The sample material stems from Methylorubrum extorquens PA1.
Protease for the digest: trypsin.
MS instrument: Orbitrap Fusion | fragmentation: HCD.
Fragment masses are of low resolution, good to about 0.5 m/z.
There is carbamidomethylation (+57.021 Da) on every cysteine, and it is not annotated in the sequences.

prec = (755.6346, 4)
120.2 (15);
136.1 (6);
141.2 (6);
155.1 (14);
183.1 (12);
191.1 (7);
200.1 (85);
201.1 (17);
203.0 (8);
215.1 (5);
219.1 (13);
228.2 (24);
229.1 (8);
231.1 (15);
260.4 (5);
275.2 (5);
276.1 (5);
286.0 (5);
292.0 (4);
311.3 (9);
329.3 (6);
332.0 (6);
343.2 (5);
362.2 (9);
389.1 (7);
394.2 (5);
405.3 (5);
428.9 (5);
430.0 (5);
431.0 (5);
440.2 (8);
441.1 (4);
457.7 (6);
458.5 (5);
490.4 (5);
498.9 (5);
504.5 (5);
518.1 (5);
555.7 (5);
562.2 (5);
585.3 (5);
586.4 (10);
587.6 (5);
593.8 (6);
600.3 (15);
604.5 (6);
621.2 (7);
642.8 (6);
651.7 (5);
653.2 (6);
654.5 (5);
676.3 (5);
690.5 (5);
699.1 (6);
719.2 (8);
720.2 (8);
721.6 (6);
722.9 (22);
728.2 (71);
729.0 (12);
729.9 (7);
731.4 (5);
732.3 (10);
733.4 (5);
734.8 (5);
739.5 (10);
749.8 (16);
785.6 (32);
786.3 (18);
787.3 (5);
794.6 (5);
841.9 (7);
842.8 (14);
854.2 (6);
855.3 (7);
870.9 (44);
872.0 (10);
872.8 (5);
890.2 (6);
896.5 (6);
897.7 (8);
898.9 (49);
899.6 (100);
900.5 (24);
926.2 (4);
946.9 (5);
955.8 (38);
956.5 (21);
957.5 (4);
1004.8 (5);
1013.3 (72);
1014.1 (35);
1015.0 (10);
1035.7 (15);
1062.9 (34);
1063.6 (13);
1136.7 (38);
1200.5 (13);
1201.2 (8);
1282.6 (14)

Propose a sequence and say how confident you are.
NITEYGAFVDLGGIDGLLHVTDMAWRR
Confidence: 99%

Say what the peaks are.
586.4 (y9++), 728.2 (y12++), 785.6 (y13++), 841.9 (y14++), 870.9 (y15++), 898.9 (y16++), 955.8 (y17++), 1013.3 (y18++), 1062.9 (y19++), 1200.5 (y22++), 228.2 (b2), 329.3 (b3), 621.2 (b5), 896.5 (b8), 440.2 (b4-H2O), 731.4 (b7-H2O), 732.3 (b7-NH3), 200.1 (a2), 311.3 (b3-H2O or b5++), 120.2 (immonium F), 136.1 (immonium Y), 733.4 (b7-NH3 isotope)

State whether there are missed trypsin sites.
1 missed, following R26.